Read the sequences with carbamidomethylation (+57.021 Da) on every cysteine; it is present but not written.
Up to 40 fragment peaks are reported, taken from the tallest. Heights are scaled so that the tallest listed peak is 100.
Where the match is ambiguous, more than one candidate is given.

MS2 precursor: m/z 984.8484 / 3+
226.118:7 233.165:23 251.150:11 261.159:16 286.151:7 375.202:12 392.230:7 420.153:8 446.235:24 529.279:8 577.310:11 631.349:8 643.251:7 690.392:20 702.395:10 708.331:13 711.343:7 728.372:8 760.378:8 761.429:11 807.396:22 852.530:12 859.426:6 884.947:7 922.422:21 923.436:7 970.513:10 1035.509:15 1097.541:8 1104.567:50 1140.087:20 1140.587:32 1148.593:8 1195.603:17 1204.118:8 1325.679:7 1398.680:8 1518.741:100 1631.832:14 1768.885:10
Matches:
  (carb)-FLNKQAPQTIHLPSGEILDVFDAAER - 0.90
  FLNK(carb)QAPQTIHLPSGEILDVFDAAER - 0.05
The site of the modification is ambiguous.
Molecular formula: C132H206N36O41
Theoretical neutral mass: 2951.5141 Da
Precursor mass error: +3.1 ppm
Explained intensity: 76%
Bond coverage: 15 of 25
Source protein: Cytoplasmic aconitate hydratase (ACO1, P21399)
Location: 733-758
Taxon: Homo sapiens
Neutral mass: 2951.523 Da
Order not fixed by the main ion series: F1-K4, P7-Q8, T9-I10, S14-E16, F21-D22, A24-R26
Peak assignments for the first candidate: 226.118 -> int(PQ) | 251.150 -> int(IH) | 286.151 -> b2-H2O | 375.202 -> y3 | 446.235 -> y4 | 529.279 -> b4-NH3 | 577.310 -> int(PQTIH) | 690.392 -> int(PQTIHL) | 708.331 -> y6 | 711.343 -> y13++ | 728.372 -> b6-NH3 | 807.396 -> y7 | 884.947 -> y16++ | 922.422 -> y8 | 970.513 -> b8 | 1035.509 -> y9 | 1104.567 -> y20++ | 1140.087 -> y21++ | 1140.587 -> y21++ isotope | 1148.593 -> y10 | 1195.603 -> y22-NH3++ | 1204.118 -> y22++ | 1518.741 -> y14 | 1631.832 -> y15 | 1768.885 -> y16

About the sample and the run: The sample material stems from Homo sapiens. The sample: strain: LoVo. Protease: trypsin. The peptide ions were fragmented by HCD.